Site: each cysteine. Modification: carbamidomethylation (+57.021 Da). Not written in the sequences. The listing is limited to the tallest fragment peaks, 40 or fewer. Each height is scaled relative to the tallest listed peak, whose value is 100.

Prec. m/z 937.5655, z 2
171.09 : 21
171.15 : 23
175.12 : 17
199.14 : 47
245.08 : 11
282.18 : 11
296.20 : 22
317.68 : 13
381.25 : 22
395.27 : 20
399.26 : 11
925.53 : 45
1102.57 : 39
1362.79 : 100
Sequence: VVVTLPGAVLPGPFPIAAR
Confidence: high
Other possibilities: none
Mods: none
Theoretical neutral mass: 1873.1189 Da
Precursor mass error: -1.3 ppm
Intensity explained: 69%
Bonds covered: 5 of 18
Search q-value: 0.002
Precursor neutral mass: 1873.116 Da
Assigned peaks: a2 171.15; y1 175.12; b2 199.14; int(PIA) 282.18; b4-H2O 381.25; b4 399.26; y9 925.53; y14 1362.79

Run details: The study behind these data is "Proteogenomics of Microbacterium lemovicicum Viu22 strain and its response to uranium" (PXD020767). The biological source of the sample is Microbacterium sp. LEw-1055. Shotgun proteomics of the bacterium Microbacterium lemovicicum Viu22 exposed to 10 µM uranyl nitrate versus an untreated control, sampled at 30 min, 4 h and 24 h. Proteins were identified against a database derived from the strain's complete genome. Conditions of this sample: strain: Viu22. The peptides result from digestion with trypsin. The instrument was Q Exactive HF.